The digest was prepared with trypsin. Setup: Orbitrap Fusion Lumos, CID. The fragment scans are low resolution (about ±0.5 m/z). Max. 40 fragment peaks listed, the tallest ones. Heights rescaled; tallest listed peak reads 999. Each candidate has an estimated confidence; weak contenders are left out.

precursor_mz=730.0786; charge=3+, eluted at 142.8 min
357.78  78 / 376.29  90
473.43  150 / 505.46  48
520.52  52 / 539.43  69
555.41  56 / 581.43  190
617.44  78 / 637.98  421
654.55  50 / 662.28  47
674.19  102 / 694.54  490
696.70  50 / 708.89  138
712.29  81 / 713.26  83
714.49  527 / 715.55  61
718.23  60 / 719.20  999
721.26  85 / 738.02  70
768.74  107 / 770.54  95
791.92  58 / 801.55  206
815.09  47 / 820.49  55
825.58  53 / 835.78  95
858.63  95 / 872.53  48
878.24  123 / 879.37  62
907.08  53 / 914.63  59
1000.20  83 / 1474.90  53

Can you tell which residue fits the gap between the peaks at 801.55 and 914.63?
The gap equals 113.08 and corresponds to leucine or isoleucine (L/I), which has a residue mass of 113.08.

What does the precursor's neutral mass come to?
That works out to 2187.214 Da: (m/z − 1.00728) × 3.

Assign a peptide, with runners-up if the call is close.
[+229.1629]-RPMEFEAALLSPGSPK[+229.1629] 99%

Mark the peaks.
y1 at 376.29, y2 at 473.43, y4 at 617.44, y5 at 714.49, y5 2+ at 357.78, y6 at 801.55, y7 at 914.63, b8 2+ at 581.43, b9 2+ at 637.98, b10 2+ at 694.54, b11 at 1474.90, b11 2+ at 738.02, b13 2+ at 815.09, b14 2+ at 858.63, b15 2+ at 907.08, y8-H2O 2+ at 505.46, b5-H2O at 872.53, y5 isotope at 715.55

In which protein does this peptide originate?
Akirin-1 (AKIRIN1, Q9H9L7), residues 9 to 24.

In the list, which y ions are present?
y1, y2, y4, y5, y6 and y7.

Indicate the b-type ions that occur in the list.
b8, b9, b10, b11, b13, b14 and b15.